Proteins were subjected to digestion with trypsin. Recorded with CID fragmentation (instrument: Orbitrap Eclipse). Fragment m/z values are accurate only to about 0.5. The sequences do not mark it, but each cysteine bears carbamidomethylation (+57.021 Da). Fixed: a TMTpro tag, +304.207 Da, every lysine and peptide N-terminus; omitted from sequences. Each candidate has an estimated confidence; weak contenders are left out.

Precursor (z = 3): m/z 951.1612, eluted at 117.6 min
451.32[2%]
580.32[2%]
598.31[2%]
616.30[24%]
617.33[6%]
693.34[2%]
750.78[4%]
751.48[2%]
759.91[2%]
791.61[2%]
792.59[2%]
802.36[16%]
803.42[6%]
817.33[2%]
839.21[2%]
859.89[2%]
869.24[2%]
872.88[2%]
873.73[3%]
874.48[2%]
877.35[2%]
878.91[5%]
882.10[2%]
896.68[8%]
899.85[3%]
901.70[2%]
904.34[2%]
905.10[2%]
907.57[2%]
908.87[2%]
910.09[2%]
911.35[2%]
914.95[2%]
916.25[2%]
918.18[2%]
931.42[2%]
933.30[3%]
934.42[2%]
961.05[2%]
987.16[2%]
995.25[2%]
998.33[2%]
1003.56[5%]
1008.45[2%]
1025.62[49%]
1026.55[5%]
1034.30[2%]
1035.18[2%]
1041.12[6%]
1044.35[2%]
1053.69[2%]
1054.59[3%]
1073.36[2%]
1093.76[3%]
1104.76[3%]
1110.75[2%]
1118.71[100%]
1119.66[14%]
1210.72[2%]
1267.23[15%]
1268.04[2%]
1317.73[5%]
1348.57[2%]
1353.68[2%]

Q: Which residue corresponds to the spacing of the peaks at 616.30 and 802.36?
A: The step is 186.06; tryptophan (W) has residue mass 186.08 and matches it.

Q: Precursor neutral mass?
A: 2850.462 Da, where the mass equals 3 times (m/z − 1.00728).

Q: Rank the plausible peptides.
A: NTPFLYDLVMTHALEWPSLTAQ [near certain, 99%]

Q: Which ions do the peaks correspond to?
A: [(616.30, "y6"), (802.36, "y7 +W"), (1353.68, "y12"), (877.35, "b5"), (1025.62, "b15 2+"), (1118.71, "b16 2+ +W"), (1267.23, "b19 2+ +PSL"), (1317.73, "b20 2+ +T"), (598.31, "y6-H2O"), (803.42, "y7 isotope")]

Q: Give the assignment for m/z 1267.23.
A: What appears at m/z 1267.23 is b19 2+, namely the first 19 residues (NTPFLYDLVMTHALEWPSL), charge 2+.

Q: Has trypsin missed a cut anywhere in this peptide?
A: No, none.

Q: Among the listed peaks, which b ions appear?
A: b5, b15, b16, b19 and b20.